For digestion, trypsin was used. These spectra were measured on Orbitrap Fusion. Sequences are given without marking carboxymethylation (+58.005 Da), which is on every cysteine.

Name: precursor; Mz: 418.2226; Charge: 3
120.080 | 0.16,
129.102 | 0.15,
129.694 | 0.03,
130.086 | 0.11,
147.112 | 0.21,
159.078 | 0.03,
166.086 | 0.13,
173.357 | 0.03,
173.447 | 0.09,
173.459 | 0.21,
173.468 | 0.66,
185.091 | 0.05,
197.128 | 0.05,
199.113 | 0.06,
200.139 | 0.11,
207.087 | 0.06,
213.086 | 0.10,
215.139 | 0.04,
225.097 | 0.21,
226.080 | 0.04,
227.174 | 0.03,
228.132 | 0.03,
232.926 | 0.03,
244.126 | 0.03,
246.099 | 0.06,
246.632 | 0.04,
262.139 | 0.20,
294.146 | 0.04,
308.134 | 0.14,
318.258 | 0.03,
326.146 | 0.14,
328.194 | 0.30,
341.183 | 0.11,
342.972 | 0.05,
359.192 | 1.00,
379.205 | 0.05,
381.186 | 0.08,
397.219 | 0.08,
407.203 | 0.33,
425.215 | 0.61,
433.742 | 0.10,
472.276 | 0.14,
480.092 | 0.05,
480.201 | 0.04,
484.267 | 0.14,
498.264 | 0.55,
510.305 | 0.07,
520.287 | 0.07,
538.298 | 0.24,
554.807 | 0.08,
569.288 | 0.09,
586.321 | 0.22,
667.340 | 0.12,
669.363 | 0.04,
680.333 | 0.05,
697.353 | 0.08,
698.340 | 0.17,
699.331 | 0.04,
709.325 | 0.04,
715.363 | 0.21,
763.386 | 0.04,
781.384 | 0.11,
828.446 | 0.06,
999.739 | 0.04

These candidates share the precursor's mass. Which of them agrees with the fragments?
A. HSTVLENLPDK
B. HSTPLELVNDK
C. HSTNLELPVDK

Answer: A, HSTVLENLPDK. Match counts for b and y ions: 13 for A, 5 for B and 4 for C.

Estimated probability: 99%
Peak labels: y1 +K 147.112 | y2 +D 262.139 | y3 +P 359.192 | y4 +L 472.276 | y5 +N 586.321 | y6 +E 715.363 | y7 +L 828.446 | b2 +HS 225.097 | b3 +T 326.146 | b4 +V 425.215 | b5 +L 538.298 | b6 +E 667.340 | b7 +N 781.384 | y1-H2O 129.102 | y1-NH3 130.086 | y2-H2O 244.126 | y3-H2O 341.183 | y4-NH3 2+ 228.132 | y5-NH3 569.288 | y6-H2O 697.353 | y6-NH3 698.340 | b2-H2O 207.087 | b3-H2O 308.134 | b4-H2O 407.203 | b5-H2O 520.287 | a4 397.219 | a5 510.305 | PD-CO internal 185.091 | PD internal 213.086